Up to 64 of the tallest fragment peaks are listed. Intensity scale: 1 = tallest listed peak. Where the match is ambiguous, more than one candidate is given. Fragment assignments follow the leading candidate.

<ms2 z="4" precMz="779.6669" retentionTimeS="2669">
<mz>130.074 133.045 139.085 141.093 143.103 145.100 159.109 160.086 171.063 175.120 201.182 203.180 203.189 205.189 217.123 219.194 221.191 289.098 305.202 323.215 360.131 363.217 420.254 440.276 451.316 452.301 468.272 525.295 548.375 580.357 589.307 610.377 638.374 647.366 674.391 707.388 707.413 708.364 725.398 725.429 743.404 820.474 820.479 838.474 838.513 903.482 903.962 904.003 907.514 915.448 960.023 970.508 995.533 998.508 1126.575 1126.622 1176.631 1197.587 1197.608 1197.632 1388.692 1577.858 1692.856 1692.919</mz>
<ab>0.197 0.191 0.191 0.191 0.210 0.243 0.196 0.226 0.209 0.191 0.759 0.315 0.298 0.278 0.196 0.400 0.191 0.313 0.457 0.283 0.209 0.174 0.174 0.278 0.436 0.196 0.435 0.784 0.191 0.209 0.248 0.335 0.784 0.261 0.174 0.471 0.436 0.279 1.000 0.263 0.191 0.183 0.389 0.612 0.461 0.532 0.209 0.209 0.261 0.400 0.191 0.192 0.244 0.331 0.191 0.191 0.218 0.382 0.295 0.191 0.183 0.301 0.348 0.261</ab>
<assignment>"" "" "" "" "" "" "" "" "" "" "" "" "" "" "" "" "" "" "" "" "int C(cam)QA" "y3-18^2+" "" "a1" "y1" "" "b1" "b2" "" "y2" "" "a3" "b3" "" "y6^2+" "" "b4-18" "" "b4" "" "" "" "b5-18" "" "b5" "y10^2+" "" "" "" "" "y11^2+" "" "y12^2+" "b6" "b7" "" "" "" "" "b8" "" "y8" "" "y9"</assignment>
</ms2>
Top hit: (itraq8)-YGISLC(cam)QAILDETK(itraq8)GDYEK(itraq8) (confidence 99%)
Theoretical neutral mass: 3114.6675 Da
Bonds covered: 14 of 18
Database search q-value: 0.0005
Source protein: Annexin A1 (Anxa1, P10107)
Residues: 319-337
Protein's organism: Mus musculus

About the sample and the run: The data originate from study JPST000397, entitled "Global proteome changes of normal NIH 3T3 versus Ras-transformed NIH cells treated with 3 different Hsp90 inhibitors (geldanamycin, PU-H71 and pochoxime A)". This one is from Mus musculus. Recorded for this sample: material: cultured fibroblast cells; time: 24 h treatment; medium: DMEM with 10% fetal bovine serum; mixed in run: normal NIH-3T3 and Ras-transformed NIH-3T3 cells treated with vehicle (DMSO), geldanamycin, PU-H71 or pochoxime A. The digesting enzyme was trypsin. MS/MS acquired on TripleTOF 5600.